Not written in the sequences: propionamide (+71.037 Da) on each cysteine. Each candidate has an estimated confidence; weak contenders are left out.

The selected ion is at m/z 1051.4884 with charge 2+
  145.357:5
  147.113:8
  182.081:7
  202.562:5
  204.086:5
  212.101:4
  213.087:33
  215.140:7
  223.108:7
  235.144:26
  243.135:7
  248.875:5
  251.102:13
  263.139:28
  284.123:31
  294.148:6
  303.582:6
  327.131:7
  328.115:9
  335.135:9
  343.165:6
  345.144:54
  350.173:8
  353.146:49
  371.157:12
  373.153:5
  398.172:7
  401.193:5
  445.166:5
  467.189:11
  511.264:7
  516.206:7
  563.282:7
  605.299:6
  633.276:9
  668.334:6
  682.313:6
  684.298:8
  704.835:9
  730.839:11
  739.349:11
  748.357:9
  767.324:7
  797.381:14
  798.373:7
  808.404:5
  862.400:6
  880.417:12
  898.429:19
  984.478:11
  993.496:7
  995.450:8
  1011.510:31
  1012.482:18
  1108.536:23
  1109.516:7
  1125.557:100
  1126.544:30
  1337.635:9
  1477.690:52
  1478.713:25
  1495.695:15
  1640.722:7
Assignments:
182.08,y(1)+
284.12,internal PDA
327.13,y(2)-H2O+
345.14,y(2)+
350.17,internal SYV
371.16,internal PDAS
684.30,internal PDPSTW
797.38,b(7)+
880.42,b(8)-H2O+
898.43,b(8)+
993.50,b(9)-H2O+
1011.51,b(9)+
1108.54,b(10)-NH3+
1125.56,b(10)+
1337.64,b(12)+
1477.69,b(14)-H2O+
1495.70,b(14)+
First choice: IPDPSTWTLNPDASYVYY [fairly high, 90%]
PTMs: none
Molecular formula: C99H136N20O31
Theoretical neutral mass: 2100.9680 Da
Backbone bonds with an ion: 8 of 17
Source protein: Phosphoserine aminotransferase (PSAT1, A0A3S5ZPF7)
Measured neutral mass: 2100.962 Da

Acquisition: The sample comes from Bos taurus. The protease here was trypsin. Run on Q Exactive HF.